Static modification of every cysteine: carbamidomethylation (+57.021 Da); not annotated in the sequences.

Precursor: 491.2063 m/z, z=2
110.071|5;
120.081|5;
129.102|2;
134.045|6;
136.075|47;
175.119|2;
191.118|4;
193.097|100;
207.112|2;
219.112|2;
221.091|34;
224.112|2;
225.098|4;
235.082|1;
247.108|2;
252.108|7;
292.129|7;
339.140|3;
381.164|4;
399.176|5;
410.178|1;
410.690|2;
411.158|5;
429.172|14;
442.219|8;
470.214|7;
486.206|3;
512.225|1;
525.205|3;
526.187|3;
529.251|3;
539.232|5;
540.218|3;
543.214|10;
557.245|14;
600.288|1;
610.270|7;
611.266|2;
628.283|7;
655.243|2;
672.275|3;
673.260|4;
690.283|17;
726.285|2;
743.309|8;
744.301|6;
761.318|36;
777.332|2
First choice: GYAFNHSAD
Estimated confidence: 99%
Mods: none
Molecular formula: C43H56N12O15
Theoretical neutral mass: 980.3988 Da
Mass error: -0.8 ppm
Cleavages seen: 6 of 8
Source protein: Actin-related protein 2 (ACTR2, P61160)
Residues: 201-209
Organism: Homo sapiens
Residues whose order the peaks leave open: G1-Y2, H6-S7
Fragment ions:
| m/z | ion |
|---|---|
| 110.071 | imm H |
| 120.081 | imm F |
| 134.045 | y1 |
| 136.075 | imm Y |
| 191.118 | int. AF-CO |
| 193.097 | a2 |
| 219.112 | int. AF |
| 221.091 | b2 |
| 224.112 | int. NH-CO |
| 225.098 | int. HS |
| 252.108 | int. NH |
| 292.129 | b3 |
| 339.140 | int. NHS |
| 381.164 | y7^2 |
| 399.176 | int. FNH |
| 410.178 | int. NHSA |
| 411.158 | y4-H2O |
| 429.172 | y4 |
| 470.214 | int. AFNH |
| 486.206 | int. FNHS |
| 525.205 | y5-H2O |
| 526.187 | y5-NH3 |
| 543.214 | y5 |
| 672.275 | y6-H2O |
| 690.283 | y6 |
| 743.309 | y7-H2O |
| 761.318 | y7 |
| 777.332 | b7 |

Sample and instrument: Derived from Homo sapiens. Fragmentation = HCD.